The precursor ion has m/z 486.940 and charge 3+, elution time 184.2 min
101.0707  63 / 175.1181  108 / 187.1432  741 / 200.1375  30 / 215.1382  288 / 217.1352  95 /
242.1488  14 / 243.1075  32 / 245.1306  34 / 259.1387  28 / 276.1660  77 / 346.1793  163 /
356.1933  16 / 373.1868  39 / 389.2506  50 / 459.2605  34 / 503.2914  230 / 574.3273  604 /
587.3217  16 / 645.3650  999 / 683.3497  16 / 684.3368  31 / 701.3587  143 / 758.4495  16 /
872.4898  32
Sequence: TIMLQNIAANITR
Assignment confidence: 0.99
PTMs: none; Formula: C62H111N19O19S; Calculated mass: 1457.8024 Da; Bond coverage: 11 of 12; Protein match: Transcription termination factor Rho (rho, Q88CG7); Residues: 185-197; Taxon: Pseudomonas putida; Precursor neutral mass: 1457.798 Da; Order taken from the database: T1-I2
Peak annotations:
101.0707  63 "Q immonium" / 175.1181  108 "y(1)" / 187.1432  741 "a(2)" / 200.1375  30 "?" / 215.1382  288 "b(2)" / 217.1352  95 "int. IM-CO" /
242.1488  14 "int. LQ" / 243.1075  32 "int. QN" / 245.1306  34 "int. IM" / 259.1387  28 "y(2)-NH3" / 276.1660  77 "y(2)" / 346.1793  163 "b(3)" /
356.1933  16 "int. LQN" / 373.1868  39 "int. MLQ" / 389.2506  50 "y(3)" / 459.2605  34 "b(4)" / 503.2914  230 "y(4)" / 574.3273  604 "y(5)" /
587.3217  16 "b(5)" / 645.3650  999 "y(6)" / 683.3497  16 "b(6)-H2O" / 684.3368  31 "b(6)-NH3" / 701.3587  143 "b(6)" / 758.4495  16 "y(7)" /
872.4898  32 "y(8)"

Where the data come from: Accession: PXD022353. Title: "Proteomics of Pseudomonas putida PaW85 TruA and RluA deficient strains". The sample comes from Pseudomonas putida KT2440. Conditions of this sample: strain: PaW85 (KT2440 isogenic); material: whole cells; genotype: rluA deletion; medium: M9 glucose + casamino acids; time: mid-log phase. Protease for the digest: trypsin. Acquisition instrument: LTQ Orbitrap XL.